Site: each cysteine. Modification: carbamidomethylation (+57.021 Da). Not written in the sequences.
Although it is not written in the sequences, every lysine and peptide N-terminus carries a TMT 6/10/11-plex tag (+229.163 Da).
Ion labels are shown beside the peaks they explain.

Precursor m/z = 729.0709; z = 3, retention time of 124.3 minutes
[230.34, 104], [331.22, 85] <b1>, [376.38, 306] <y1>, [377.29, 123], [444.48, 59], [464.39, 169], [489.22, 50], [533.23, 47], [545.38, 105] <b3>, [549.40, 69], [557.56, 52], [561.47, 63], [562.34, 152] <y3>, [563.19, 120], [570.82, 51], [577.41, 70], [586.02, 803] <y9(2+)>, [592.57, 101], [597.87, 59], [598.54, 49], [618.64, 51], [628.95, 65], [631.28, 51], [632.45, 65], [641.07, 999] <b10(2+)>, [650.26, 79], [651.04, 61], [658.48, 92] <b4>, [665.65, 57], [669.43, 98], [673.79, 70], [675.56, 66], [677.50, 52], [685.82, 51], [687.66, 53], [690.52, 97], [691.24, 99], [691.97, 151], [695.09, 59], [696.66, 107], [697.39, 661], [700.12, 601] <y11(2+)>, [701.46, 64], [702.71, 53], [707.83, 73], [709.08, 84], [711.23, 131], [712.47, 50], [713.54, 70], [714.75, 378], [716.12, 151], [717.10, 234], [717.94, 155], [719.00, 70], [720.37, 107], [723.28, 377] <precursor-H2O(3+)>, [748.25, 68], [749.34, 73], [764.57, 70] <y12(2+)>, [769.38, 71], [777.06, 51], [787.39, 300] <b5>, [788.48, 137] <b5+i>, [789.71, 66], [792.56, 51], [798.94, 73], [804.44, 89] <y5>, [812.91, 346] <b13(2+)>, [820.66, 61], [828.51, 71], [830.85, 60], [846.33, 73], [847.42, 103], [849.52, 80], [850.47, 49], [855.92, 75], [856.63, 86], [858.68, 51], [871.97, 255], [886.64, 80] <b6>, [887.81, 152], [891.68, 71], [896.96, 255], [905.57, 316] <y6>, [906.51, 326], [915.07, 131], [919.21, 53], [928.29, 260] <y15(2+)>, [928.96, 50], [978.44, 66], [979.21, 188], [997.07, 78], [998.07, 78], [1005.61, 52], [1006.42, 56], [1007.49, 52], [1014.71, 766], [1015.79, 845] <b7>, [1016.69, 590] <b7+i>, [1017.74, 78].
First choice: TITLEVEGADTIESVK plus a sodium ion in place of a proton (+21.982 Da), site not determined
Conf.: 90%
Lower-ranked matches: none in contention
From protein: Ubiquitin-60S ribosomal protein L40 (PAPYR_2168, A0ABQ8UVH7)
Neutral mass: 2184.191 Da

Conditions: Sample source (organism): Paratrimastix pyriformis. Conditions of this sample: material: cells; tmt channels: differential centrifugation subcellular fractions (LOPIT). Proteins were subjected to digestion with trypsin. Instrument used: Orbitrap Fusion. Fragmentation used: CID. Low-resolution MS/MS; allow 0.5 m/z on fragment masses.